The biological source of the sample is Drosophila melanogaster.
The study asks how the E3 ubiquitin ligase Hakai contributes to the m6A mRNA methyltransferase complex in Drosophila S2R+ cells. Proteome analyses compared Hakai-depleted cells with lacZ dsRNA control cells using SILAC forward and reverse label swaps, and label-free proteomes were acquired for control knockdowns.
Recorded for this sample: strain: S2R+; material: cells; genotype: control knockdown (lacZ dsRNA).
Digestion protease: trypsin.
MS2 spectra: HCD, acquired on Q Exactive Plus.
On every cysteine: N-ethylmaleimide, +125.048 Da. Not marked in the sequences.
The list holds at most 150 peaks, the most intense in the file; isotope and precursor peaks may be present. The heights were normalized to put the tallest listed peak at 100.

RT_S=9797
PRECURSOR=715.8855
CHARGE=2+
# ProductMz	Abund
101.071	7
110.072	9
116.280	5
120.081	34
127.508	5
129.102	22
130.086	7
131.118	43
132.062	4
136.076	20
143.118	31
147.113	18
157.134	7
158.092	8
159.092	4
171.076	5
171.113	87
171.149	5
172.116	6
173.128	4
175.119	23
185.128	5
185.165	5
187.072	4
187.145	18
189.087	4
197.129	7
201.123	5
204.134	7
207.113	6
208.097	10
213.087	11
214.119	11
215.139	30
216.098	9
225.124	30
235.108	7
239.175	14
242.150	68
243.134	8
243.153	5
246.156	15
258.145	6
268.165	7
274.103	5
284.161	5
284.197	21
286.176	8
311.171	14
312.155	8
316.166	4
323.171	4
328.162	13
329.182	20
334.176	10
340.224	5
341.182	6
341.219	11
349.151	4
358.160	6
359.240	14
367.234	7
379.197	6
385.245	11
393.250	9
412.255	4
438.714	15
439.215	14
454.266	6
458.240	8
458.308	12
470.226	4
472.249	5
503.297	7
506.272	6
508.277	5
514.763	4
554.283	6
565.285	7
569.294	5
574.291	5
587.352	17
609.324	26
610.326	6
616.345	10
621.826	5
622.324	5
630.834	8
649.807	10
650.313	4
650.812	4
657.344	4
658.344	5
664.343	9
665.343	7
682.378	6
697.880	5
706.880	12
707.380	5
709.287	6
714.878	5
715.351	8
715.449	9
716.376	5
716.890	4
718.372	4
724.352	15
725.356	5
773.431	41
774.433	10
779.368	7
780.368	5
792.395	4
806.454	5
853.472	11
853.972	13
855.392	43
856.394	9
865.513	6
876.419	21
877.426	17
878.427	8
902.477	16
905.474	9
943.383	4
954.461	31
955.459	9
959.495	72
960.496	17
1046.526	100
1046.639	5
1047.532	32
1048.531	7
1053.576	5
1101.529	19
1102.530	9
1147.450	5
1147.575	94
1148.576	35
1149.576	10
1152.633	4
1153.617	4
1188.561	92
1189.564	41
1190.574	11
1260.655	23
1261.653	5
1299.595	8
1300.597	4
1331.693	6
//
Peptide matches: {"VALTSGEWEVLAR": "confident"}
Modified residues: none | Molecular formula: C64H103N17O20 | Error: -0.1 ppm | Precursor neutral mass: 1429.756 Da | Order taken from the database: none
Peak identities: a2 = 143.118 | y1-NH3 = 158.092 | W immonium = 159.092 | b2 = 171.113 | b2 M+1 = 172.116 | y1 = 175.119 | y2 = 246.156 | int. ALT-H2O = 268.165 | int. SGE = 274.103 | b3 = 284.197 | int. ALT = 286.176 | y3 = 359.240 | b4-H2O = 367.234 | b4 = 385.245 | b5-H2O = 454.266 | y4 = 458.308 | y9-H2O²⁺ = 514.763 | y10-H2O²⁺ = 565.285 | y10²⁺ = 574.291 | y5 = 587.352 | y11-H2O²⁺ = 621.826 | y11-H2O²⁺ M+1 = 622.324 | y11²⁺ = 630.834 | y12-H2O²⁺ = 657.344 | b7 = 658.344 | p-H2O²⁺ = 706.880 | p-H2O²⁺ M+1 = 707.380 | y6 = 773.431 | y6 M+1 = 774.433 | y7 = 902.477 | y8 = 959.495 | y8 M+1 = 960.496 | y9 = 1046.526 | y9 M+1 = 1047.532 | y9 M+2 = 1048.531 | y10 = 1147.575 | y10 M+1 = 1148.576 | y10 M+2 = 1149.576 | y11 = 1260.655 | y11 M+1 = 1261.653 | y12 = 1331.693
Probable second peptide in the scan: IQSFVMDTDFVK [z=2] - y1 = 147.113 | b2 = 242.150 | b3 = 329.182 | y3 = 393.250 | y4 = 508.277 | y5 = 609.324 | y6 = 724.352 | y7 = 855.392 | y8 = 954.461 | y9 = 1101.529 | y10 = 1188.561